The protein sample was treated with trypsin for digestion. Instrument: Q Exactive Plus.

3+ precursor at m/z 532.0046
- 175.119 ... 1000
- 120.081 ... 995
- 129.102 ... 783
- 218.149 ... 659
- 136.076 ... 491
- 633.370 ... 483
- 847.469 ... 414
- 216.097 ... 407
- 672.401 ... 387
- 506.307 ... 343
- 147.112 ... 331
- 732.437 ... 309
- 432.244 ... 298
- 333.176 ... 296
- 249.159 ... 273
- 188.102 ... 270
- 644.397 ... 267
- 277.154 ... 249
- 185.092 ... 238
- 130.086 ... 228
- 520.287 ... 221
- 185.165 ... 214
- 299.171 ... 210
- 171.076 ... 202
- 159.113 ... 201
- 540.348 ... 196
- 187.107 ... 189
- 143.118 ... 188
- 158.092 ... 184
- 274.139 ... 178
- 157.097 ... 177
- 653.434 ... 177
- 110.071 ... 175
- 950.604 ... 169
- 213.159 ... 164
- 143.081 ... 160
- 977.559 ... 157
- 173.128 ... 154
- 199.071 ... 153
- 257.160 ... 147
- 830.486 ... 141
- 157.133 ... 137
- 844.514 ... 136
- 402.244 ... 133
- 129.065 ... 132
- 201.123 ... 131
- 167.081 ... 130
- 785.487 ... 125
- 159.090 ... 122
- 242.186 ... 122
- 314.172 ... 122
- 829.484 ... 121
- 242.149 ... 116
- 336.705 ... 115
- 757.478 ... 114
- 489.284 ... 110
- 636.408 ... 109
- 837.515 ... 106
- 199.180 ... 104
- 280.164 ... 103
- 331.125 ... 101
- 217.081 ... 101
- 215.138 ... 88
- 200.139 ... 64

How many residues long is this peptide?
It has 15 residues.

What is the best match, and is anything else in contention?
1) LKIQGIPSLIVVDAK	very strong, 99%

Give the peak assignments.
147.112 = y1, 218.149 = y2, 333.176 = y3, 432.244 = y4, 644.397 = y6, 757.478 = y7, 844.514 = y8, 242.186 = b2, 540.348 = b5, 653.434 = b6, 837.515 = b8, 950.604 = b9, 129.102 = y1-H2O, 130.086 = y1-NH3, 200.139 = y2-H2O, 201.123 = y2-NH3, 732.437 = y14-NH3++, 636.408 = b6-NH3, 299.171 = int. IQG, 314.172 = int. VVD

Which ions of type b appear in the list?
b2, b5, b6, b8 and b9.